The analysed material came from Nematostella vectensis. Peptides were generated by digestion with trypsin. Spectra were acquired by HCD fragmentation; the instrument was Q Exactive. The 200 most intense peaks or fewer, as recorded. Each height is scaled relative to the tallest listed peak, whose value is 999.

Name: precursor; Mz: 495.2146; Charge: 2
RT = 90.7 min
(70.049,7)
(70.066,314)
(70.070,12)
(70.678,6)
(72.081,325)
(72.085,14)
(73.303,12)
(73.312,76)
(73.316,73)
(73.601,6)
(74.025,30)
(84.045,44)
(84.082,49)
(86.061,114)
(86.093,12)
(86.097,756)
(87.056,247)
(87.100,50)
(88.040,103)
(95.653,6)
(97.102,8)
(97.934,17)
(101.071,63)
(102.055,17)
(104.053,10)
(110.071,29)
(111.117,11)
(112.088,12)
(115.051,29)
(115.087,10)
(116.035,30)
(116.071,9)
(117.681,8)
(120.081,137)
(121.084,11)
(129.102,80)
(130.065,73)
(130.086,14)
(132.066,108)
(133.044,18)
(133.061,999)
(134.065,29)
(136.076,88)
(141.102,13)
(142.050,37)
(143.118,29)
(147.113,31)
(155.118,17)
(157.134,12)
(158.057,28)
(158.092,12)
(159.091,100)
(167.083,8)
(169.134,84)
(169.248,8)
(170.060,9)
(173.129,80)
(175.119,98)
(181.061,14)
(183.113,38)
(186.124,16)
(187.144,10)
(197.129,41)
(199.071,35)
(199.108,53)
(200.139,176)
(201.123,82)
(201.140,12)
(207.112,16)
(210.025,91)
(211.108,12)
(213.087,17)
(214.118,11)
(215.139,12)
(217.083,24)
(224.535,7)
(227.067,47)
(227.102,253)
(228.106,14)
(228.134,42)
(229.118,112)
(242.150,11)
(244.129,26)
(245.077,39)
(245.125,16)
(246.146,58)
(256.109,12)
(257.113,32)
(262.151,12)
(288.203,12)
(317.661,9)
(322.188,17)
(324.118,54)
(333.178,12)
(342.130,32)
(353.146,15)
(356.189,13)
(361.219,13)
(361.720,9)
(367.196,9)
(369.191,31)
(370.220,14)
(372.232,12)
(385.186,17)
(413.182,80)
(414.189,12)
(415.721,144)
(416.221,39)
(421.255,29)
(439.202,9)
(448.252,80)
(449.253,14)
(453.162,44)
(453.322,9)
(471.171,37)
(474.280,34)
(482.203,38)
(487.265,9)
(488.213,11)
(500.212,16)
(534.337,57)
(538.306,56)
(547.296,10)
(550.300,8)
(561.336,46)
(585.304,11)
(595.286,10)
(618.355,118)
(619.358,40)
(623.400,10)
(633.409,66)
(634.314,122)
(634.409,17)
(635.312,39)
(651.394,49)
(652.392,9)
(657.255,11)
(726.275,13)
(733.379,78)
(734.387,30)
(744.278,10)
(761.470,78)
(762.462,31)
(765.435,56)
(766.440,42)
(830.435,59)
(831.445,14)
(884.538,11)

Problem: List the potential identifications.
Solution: EDPEWSLN - secure, 99%

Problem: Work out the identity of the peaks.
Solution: 70.066 is imm. P, 84.045 is imm. E-H2O, 86.097 is imm. L/I, 87.056 is imm. N, 87.100 is imm. L/I M+1, 88.040 is imm. D, 102.055 is a1, 115.051 is y1-H2O, 116.035 is y1-NH3, 133.061 is y1, 134.065 is y1 M+1, 159.091 is imm. W, 217.083 is a2, 227.067 is b2-H2O, 228.134 is y2-H2O, 229.118 is y2-NH3, 245.077 is b2, 246.146 is y2, 324.118 is b3-H2O, 333.178 is y3, 342.130 is b3, 413.182 is int. PEW, 414.189 is int. PEW M+1, 453.162 is b4-H2O, 471.171 is b4, 500.212 is int. PEWS, 657.255 is b5, 726.275 is b6-H2O, 744.278 is b6

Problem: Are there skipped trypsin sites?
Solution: Zero missed sites.

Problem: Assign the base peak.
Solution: Ion: y1. m/z: 133.061. Corresponds to the last residue (N), charge 1+.

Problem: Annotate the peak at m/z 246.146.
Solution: The peak at m/z 246.146 is assigned to y2, which represents the last 2 residues (LN), charge 1+.